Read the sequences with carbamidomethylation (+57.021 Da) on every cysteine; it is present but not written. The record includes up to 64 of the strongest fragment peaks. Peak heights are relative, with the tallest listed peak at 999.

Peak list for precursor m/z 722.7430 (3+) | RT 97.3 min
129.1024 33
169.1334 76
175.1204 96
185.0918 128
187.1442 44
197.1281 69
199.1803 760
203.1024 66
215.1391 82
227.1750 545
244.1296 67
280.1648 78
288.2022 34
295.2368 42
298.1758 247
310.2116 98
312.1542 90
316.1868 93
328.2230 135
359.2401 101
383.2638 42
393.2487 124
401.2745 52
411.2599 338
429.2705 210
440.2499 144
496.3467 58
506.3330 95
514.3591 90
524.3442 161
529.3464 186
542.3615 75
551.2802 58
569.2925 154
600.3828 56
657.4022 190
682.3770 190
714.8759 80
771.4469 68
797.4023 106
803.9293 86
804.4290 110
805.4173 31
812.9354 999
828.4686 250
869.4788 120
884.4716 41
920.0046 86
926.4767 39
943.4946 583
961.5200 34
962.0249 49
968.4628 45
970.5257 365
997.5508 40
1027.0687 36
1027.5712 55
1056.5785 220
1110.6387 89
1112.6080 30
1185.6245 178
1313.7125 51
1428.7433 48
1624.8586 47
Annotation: 175.1204 = y1, 288.2022 = y2, 359.2401 = y3, 529.3464 = y5, 600.3828 = y6, 657.4022 = y7, 771.4469 = y8, 828.4686 = y9, 943.4946 = y10, 1056.5785 = y11, 1185.6245 = y12, 1313.7125 = y13, 1428.7433 = y14, 714.8759 = y14^2, 1624.8586 = y16, 812.9354 = y16^2, 869.4788 = y17^2, 920.0046 = y18^2, 970.5257 = y19^2, 1027.0687 = y20^2, 227.1750 = b2, 328.2230 = b3, 429.2705 = b4, 1110.6387 = b10, 926.4767 = y10-NH3, 803.9293 = y16-H2O^2, 804.4290 = y16-NH3^2, 961.5200 = y19-H2O^2, 310.2116 = b3-H2O, 411.2599 = b4-H2O, 524.3442 = b5-H2O, 199.1803 = a2, 401.2745 = a4, 169.1334 = PV-CO internal, 185.0918 = TT-H2O internal, 187.1442 = LT-CO internal, 197.1281 = PV internal, 203.1024 = TT internal, 215.1391 = LT internal, 244.1296 = DK internal, 298.1758 = LTT-H2O internal, 312.1542 = PVD internal, 316.1868 = LTT internal, 440.2499 = PVDK internal, 569.2925 = PVDKE internal, 682.3770 = PVDKEI internal, 962.0249 = y19-H2O^2+i, 1027.5712 = y20^2+i
Sequence: ILTTLPVDKEIN[Deamidated]GNGAGIAIR, high
Modified residues: deamidation on N12; Elemental formula: C95H164N26O31; Calculated mass: 2165.2056 Da; Precursor mass error: +0.7 ppm; Matched intensity: 89%; Bond coverage: 18 of 20; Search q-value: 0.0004

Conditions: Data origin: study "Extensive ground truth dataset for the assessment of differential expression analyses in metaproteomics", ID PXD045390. The enzyme used for digestion was trypsin. Instrument: Orbitrap Exploris 480 (fragmentation by HCD).